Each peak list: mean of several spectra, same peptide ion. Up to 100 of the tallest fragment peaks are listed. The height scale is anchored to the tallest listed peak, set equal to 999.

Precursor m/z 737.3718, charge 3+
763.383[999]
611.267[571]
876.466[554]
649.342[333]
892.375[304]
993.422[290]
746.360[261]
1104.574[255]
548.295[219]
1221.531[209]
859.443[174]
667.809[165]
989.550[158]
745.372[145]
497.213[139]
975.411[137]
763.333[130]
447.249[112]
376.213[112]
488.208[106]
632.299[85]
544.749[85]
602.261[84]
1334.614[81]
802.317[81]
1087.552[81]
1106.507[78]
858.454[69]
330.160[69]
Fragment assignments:
y3 376.213
y4 447.249
y5 548.295
y6 649.342
y7 763.383
y8 876.466
y9 989.550
y10 1104.574
b6 632.299
b7 763.333
b8 892.375
b9 993.422
b9++ 497.213
b10 1106.507
b11 1221.531
b11++ 611.267
b12 1334.614
b12++ 667.809
y7-H2O 745.372
y7-NH3 746.360
y8-H2O 858.454
y8-NH3 859.443
y10-NH3 1087.552
b9-H2O 975.411
b9-H2O++ 488.208
b10-H2O++ 544.749
b11-H2O++ 602.261
TLD internal 330.160
Proposed peptides:
1) YGAKPDMETLDLLNTTATQK, near certain, 99%
Explained intensity: 99%
Residues the ladder does not order: Y1-D6, T18-K20

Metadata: The sample originates from Zea mays. These are CID spectra.